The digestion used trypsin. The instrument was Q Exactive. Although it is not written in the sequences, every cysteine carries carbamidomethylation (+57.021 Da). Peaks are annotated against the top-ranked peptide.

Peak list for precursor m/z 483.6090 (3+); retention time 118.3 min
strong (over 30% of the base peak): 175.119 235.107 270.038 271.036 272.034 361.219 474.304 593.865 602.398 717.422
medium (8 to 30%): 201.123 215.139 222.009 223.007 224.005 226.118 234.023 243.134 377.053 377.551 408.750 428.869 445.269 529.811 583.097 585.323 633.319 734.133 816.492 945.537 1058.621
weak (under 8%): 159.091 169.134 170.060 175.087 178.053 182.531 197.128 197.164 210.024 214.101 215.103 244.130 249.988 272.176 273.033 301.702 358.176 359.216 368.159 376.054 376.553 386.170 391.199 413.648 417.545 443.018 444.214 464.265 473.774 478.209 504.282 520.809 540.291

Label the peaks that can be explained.
- 175.119: y1
- 201.123: int. LS
- 215.103: int. VD
- 215.139: int. LE-CO
- 235.107: a2
- 243.134: int. LE
- 244.130: b4-NH3++
- 301.702: y5++
- 359.216: y6++
- 361.219: y3
- 391.199: b3
- 408.750: y7++
- 445.269: y11+++
- 464.265: y8-H2O++
- 474.304: y4
- 504.282: b4
- 520.809: y9-H2O++
- 529.811: y9++
- 593.865: y10++
- 602.398: y5
- 633.319: b5
- 717.422: y6
- 816.492: y7
- 945.537: y8
- 1058.621: y9

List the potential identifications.
1. DFKLEVDKLSVR: 0.99